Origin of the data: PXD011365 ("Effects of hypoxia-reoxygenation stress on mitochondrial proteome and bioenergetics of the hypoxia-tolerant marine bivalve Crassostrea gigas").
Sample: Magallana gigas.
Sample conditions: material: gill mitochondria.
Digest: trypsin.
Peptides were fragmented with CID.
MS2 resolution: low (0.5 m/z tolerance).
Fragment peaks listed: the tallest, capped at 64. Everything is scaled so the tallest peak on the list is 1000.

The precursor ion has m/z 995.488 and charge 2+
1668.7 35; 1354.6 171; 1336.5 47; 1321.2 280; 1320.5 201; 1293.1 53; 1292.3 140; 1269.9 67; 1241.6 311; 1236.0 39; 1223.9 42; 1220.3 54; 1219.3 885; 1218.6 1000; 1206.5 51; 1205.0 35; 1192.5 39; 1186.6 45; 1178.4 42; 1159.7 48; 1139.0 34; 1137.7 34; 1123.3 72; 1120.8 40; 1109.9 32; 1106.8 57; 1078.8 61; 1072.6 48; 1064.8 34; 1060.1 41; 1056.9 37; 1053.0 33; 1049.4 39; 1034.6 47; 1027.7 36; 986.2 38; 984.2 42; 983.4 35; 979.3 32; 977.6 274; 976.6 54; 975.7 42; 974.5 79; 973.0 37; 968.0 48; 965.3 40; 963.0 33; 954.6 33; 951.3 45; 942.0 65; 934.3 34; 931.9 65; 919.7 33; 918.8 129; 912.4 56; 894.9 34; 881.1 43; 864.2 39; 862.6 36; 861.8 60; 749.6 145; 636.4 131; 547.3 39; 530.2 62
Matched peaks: 977.6 -> y8, 1078.8 -> y9, 912.4 -> b7, 1668.7 -> b14, 636.4 -> y5 or b5, 749.6 -> y6 or b6, 1241.6 -> y10 or b10, 1354.6 -> b11 or y11
Best candidate: FMDELIYTDILNEAFR
ID confidence: very high, 99%
Modifications: none; Chemical formula: C91H136N20O28S; Calculated monoisotopic mass: 1988.9554 Da; Bond coverage: 3 of 15; Measured neutral mass: 1988.961 Da; Residues the ladder does not order: F1-Y7, D9-A14, F15-R16